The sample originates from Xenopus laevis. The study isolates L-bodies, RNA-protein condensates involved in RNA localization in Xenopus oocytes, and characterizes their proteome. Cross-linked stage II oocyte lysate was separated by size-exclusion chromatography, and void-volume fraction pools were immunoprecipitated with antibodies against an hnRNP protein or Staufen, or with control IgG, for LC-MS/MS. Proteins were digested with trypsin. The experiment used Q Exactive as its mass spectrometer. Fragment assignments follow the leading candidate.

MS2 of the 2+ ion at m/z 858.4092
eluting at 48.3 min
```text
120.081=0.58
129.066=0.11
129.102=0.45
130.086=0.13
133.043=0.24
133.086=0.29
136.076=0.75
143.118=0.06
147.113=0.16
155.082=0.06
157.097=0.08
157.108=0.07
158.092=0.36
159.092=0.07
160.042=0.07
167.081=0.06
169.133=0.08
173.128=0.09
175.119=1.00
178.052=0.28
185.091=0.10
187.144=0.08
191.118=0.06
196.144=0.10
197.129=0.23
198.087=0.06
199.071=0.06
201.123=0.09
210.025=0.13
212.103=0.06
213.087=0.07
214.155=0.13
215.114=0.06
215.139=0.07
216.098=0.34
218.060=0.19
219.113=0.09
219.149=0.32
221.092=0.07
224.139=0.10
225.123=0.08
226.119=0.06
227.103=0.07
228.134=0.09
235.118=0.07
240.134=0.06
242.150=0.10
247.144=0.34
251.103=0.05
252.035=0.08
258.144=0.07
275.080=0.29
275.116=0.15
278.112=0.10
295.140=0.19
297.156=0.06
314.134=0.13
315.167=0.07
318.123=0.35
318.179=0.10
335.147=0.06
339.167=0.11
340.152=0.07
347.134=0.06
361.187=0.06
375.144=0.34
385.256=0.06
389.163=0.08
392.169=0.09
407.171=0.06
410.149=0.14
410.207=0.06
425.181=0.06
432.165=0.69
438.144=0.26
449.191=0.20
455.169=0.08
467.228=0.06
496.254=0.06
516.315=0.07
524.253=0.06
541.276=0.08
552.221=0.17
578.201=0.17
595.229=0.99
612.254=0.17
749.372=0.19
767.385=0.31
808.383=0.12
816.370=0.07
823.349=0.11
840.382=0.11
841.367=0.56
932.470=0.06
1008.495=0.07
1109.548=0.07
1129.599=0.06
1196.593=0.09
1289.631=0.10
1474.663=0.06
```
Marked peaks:
y1 175.12
y6 808.38
y8 1008.50
y9 1109.55
y10 1196.59
y12 1474.66
b2 242.15
y1-H2O 157.11
y1-NH3 158.09
b2-H2O 224.14
b2-NH3 225.12
b3-H2O 339.17
b3-NH3 340.15
a2 214.16
immonium C(cam) 133.04
immonium Y 136.08
Assignment: QLDYSTSIC[Carbamidomethyl]QTLMR
Reliability: fairly high
Other possibilities: -
Modified residues: carbamidomethylation on C9
Calculated monoisotopic mass: 1714.8018 Da
Mass error: +1.2 ppm
Intensity explained: 21%
Cleavages seen: 6 of 13